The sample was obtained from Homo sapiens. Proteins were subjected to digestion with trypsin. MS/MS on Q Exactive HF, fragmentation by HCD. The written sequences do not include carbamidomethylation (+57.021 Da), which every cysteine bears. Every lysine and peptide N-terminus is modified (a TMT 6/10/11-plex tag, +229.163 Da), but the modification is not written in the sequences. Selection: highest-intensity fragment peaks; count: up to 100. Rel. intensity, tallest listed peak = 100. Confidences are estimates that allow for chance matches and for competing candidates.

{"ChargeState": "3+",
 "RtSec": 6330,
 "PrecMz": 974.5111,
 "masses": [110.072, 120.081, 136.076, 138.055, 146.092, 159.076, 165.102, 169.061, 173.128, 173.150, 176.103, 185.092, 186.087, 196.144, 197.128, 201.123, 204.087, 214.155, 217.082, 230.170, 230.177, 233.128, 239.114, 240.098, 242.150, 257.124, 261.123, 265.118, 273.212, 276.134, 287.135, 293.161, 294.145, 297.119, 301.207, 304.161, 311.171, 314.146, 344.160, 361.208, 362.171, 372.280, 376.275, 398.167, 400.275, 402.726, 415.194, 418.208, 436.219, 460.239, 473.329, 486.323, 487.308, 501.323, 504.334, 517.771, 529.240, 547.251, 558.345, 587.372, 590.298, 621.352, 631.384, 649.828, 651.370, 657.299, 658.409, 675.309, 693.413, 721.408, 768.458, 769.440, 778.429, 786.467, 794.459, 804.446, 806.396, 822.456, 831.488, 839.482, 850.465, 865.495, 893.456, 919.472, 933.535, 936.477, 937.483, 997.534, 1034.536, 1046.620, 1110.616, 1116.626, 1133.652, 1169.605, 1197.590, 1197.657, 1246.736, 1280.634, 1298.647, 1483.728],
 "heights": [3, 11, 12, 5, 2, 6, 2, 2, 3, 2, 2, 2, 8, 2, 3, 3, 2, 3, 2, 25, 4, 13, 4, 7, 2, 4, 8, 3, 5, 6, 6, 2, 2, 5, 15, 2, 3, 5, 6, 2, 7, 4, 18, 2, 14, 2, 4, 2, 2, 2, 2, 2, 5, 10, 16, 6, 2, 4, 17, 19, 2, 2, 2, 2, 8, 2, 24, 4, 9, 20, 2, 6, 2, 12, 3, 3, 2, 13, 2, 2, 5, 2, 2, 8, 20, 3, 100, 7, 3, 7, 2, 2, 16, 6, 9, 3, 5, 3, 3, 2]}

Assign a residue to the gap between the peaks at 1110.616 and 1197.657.
The two peaks differ by 87.041; this matches serine (S), residue mass 87.032.

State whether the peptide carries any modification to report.
Yes, it has oxidation on M20.

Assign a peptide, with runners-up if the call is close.
AVTGYTDPYTGQQISLFQAM[Oxidation]QK - 99%

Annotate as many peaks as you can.
- 376.28: y_1
- 504.33: y_2
- 651.37: y_3
- 850.47: y_5
- 997.53: y_6
- 1110.62: y_7
- 1197.66: y_8
- 301.21: b_1
- 400.28: b_2
- 501.32: b_3
- 558.35: b_4
- 721.41: b_5
- 822.46: b_6
- 937.48: b_7
- 1034.54: b_8
- 1197.59: b_9
- 1298.65: b_10
- 1483.73: b_12
- 486.32: y_2-H2O
- 487.31: y_2-NH3
- 587.37: y_3-CH4SO
- 658.41: y_4-CH4SO
- 786.47: y_5-CH4SO
- 933.54: y_6-CH4SO
- 1046.62: y_7-CH4SO
- 1133.65: y_8-CH4SO
- 1246.74: y_9-CH4SO
- 804.45: b_6-H2O
- 919.47: b_7-H2O
- 1280.63: b_10-H2O
- 273.21: a_1
- 372.28: a_2
- 473.33: a_3
- 693.41: a_5
- 794.46: a_6
- 1169.61: a_9
- 159.08: internal TG
- 173.13: internal VT-CO
- 186.09: internal GQ
- 201.12: internal VT
- 214.16: internal QI-CO
- 217.08: internal TD
- 233.13: internal PY-CO
- 242.15: internal QI
- 257.12: internal QQ
- 261.12: internal PY
- 265.12: internal YT
- 276.13: internal FQ
- 287.14: internal TGQ
- 314.15: internal GQQ
- 344.16: internal PYT-H2O
- 362.17: internal PYT
- 415.19: internal TGQQ
- 547.25: internal PYTGQ
- 675.31: internal PYTGQQ
- 120.08: immonium F
- 136.08: immonium Y
- 230.17: whole tag

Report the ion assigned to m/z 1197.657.
The signal at m/z 1197.657 is annotated y_8: the last 8 residues (SLFQAMQK), charge 1+.

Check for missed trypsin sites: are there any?
Count: 0.